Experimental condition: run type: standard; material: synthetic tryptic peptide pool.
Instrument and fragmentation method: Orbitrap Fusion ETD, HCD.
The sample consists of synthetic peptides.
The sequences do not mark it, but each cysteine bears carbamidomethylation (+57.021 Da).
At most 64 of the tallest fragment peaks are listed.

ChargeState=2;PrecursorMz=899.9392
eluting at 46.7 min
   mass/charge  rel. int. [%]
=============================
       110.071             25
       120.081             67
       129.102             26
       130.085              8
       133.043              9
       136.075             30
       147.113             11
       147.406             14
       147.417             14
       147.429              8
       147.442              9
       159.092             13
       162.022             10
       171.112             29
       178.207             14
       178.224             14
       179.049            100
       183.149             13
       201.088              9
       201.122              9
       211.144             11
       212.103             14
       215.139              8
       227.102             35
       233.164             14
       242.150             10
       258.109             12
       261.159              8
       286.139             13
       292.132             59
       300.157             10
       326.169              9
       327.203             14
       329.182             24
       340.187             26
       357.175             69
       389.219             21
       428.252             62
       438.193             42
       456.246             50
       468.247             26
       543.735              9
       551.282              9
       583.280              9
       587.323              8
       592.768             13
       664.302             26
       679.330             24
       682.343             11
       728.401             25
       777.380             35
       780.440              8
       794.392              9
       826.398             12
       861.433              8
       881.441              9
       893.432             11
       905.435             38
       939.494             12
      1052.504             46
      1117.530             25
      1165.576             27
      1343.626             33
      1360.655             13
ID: VAEGVPEPNPELQFIC
Certainty: very high
Modified residues: only the fixed ones
Chemical formula: C80H123N19O26S
Mass error: +1.7 ppm
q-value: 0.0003
Precursor neutral mass: 1797.864 Da
Peptide ends: one end was not made by the enzyme
Assigned peaks: {"immonium F": 120.08, "immonium C(cam)": 133.04, "b2": 171.11, "y1": 179.05, "int AEG": 258.11, "int EGV": 286.14, "y2": 292.13, "b3": 300.16, "int VPE": 326.17, "a4": 329.18, "int PEL": 340.19, "b4": 357.18, "int LQF": 389.22, "a5": 428.25, "int PEPN": 438.19, "b5": 456.25, "int PELQ": 468.25, "int PNPEL": 551.28, "int PEPNPE": 664.30, "int PNPELQ": 679.33, "b7": 682.34, "int PELQFI": 728.40, "b9": 893.43, "y9": 1117.53, "y11": 1343.63, "b13": 1360.66}